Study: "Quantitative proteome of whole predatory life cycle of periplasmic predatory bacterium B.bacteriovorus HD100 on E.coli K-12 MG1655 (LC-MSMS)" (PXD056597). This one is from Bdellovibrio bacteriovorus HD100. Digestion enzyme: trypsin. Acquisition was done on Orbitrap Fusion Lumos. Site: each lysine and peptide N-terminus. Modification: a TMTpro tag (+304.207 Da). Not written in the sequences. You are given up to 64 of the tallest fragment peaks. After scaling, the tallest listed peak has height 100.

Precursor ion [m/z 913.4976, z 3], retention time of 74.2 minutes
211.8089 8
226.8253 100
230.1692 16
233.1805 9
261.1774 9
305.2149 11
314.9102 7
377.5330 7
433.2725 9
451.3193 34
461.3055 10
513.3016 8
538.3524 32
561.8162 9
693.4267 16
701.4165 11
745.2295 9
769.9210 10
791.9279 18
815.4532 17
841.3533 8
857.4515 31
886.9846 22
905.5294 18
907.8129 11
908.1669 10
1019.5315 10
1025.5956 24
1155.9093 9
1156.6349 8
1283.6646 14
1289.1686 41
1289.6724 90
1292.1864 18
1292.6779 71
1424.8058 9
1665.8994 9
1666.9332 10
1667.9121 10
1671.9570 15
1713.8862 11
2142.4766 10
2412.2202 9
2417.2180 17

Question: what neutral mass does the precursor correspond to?
The m/z less the proton mass (1.00728), all multiplied by 3, is 2737.471 Da.

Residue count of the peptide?
18 residues.

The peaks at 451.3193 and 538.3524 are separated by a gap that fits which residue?
They sit 87.0331 apart, and that matches serine (S) (residue mass 87.0320).

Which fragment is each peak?
m/z 451.3193: y1 +K
m/z 538.3524: y2 +S
m/z 701.4165: y3 +Y
m/z 815.4532: y4 +N
m/z 1025.5956: y6 +PL
m/z 513.3016: y6^2
m/z 1156.6349: y7 +M
m/z 886.9846: y12^2
m/z 461.3055: b2 +GV
m/z 561.8162: b7^2
m/z 791.9279: b11^2
m/z 1713.8862: b12 +M
m/z 857.4515: b12^2
m/z 1019.5315: b15^2 +PLN
m/z 907.8129: prec-NH3^3
m/z 305.2149: intact tag

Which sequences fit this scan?
GVYQVDRYPTVMPLNYSK, 0.99

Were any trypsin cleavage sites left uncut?
Yes; the enzyme missed 1, after R7.

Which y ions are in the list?
y1, y2, y3, y4, y6, y7 and y12.